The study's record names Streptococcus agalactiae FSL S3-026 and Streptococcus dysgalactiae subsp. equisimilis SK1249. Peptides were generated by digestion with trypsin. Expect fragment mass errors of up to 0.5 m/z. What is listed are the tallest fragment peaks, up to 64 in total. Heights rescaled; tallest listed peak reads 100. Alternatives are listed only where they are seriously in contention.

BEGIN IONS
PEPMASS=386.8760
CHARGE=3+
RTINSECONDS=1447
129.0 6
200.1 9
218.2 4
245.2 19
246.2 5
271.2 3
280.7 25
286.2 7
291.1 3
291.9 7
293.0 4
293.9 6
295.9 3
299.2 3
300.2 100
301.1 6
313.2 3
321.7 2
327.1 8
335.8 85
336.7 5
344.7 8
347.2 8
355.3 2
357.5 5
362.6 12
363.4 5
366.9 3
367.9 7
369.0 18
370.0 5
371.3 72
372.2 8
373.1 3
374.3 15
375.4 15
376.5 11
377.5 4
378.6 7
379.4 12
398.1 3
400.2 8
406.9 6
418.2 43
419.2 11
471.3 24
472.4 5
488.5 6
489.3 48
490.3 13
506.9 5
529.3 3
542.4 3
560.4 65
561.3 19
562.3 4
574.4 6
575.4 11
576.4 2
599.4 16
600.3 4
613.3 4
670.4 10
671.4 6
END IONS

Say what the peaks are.
218.2 y2, 347.2 y3, 418.2 y4, 489.3 y5, 245.2 y5++, 560.4 y6, 280.7 y6++, 344.7 y7++, 271.2 b3, 599.4 b6, 300.2 b6++, 670.4 b7, 335.8 b7++, 371.3 b8++, 419.2 y4 isotope, 490.3 y5 isotope, 561.3 y6 isotope, 600.3 b6 isotope

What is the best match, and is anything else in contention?
1) KAAEAQAAAEAK, probability 99%

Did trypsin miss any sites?
Yes, 1: after K1.

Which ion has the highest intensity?
Ion b6++ is the peak at m/z 300.2: the first 6 residues (KAAEAQ), charge 2+.

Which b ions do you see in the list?
b3, b6, b7 and b8.

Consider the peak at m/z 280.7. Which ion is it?
m/z 280.7 is assigned as y6++, that is, the last 6 residues (AAAEAK), charge 2+.